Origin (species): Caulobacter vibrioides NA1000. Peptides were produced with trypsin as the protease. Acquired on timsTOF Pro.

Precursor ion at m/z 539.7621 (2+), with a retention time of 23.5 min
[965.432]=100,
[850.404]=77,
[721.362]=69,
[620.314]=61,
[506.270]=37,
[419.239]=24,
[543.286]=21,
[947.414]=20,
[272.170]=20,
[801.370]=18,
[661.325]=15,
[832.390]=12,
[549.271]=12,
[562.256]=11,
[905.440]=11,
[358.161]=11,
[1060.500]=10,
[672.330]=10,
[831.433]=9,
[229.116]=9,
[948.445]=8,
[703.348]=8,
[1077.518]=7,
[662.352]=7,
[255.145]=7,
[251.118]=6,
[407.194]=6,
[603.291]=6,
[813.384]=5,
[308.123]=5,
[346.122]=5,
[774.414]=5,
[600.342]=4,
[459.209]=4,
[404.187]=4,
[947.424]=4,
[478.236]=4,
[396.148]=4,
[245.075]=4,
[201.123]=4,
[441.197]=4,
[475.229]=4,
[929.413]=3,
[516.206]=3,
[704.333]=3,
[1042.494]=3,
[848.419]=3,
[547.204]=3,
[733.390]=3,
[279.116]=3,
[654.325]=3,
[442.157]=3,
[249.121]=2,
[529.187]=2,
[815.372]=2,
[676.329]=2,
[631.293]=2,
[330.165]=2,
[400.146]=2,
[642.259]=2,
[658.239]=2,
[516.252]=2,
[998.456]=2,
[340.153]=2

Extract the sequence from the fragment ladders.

The precursor appears at m/z 539.7621 with charge 2+; its neutral mass is 1077.510 Da.

The y ladder begins at 19.018 (water plus a proton) and is read from the C-terminus:
y2 272.170: +253.152 = a gap that may be P + R (this step gives no order)
y3 419.239: +147.069 = F
y4 506.270: +87.031 = S
y5 620.314: +114.044 = N
y6 721.362: +101.048 = T
y7 850.404: +129.042 = E
y8 965.432: +115.028 = D
Taking the last y ion from MH+ leaves 113.08 = L/I

Take a proton (1.007) as the start and read the b series from the N-terminus:
b2 229.116: +228.109 = a gap that may be D + L/I, or E + V, or M + P (this step gives no order)
b3 358.161: +129.045 = E
b4 459.209: +101.048 = T

What the steps support is LDETNSF<gap 253.152>; they leave the rest open. I and L are not distinguished.

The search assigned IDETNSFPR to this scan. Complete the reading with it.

PR accounts for the 253.152 gap (calc. 253.154).
Calculated mass 1077.509 Da; observed 1077.510 Da.

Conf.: 99%
Assigned peaks:
201.123  a2
229.116  b2
245.075  DE internal
255.145  y2-NH3
272.170  y2
330.165  a3
340.153  b3-H2O
346.122  DET internal
358.161  b3
419.239  y3
441.197  b4-H2O
459.209  b4
506.270  y4
603.291  y5-NH3
620.314  y5
703.348  y6-H2O
704.333  y6-NH3
721.362  y6
832.390  y7-H2O
850.404  y7
947.424  y8-H2O
965.432  y8
Another precursor seems to contribute: SSGDAIAAMEK, charge 2, m/z 540.26; its peaks: y3 407.194, y4 478.236, y5 549.271, y6 662.352, y7 733.390, y8 848.419, y9 905.440